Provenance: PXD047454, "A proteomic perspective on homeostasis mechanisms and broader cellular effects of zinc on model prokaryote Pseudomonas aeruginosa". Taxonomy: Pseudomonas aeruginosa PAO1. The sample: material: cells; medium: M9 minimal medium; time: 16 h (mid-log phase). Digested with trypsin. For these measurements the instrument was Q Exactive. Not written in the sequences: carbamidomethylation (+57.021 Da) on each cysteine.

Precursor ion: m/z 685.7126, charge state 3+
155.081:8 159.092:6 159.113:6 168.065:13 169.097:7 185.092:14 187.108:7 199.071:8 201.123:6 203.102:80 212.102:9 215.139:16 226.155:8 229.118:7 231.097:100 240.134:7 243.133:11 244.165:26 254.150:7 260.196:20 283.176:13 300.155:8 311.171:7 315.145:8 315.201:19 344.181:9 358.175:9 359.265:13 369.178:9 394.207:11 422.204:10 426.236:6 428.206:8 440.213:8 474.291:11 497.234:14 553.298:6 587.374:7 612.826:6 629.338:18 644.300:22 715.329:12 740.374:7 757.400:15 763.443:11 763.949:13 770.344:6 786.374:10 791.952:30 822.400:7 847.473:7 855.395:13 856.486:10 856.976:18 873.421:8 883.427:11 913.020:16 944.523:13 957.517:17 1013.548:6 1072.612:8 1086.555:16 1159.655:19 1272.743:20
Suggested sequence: TEIEGPGVLSKEDIIDVLK
Assignment confidence: 99%
Mods: none; Explained intensity: 52%; Bond coverage: 12 of 18; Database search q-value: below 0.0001; Protein's organism: Pseudomonas aeruginosa; Precursor neutral mass: 2054.116 Da
Interpreted peaks:
internal GP: 155.081
internal LS: 201.123
a2: 203.102
internal GPG: 212.102
internal EI-CO: 215.139
internal DI: 229.118
b2: 231.097
internal EI: 243.133
internal PGV: 254.150
y2: 260.196
internal IEG: 300.155
internal GPGV: 311.171
b3: 344.181
y3: 359.265
y4: 474.291
y5: 587.374
y14++: 763.443
y14++ 13C: 763.949
y15++: 791.952
y16-H2O++: 847.473
y17++: 913.020
y8: 944.523
y9: 1072.612
y10: 1159.655
y11: 1272.743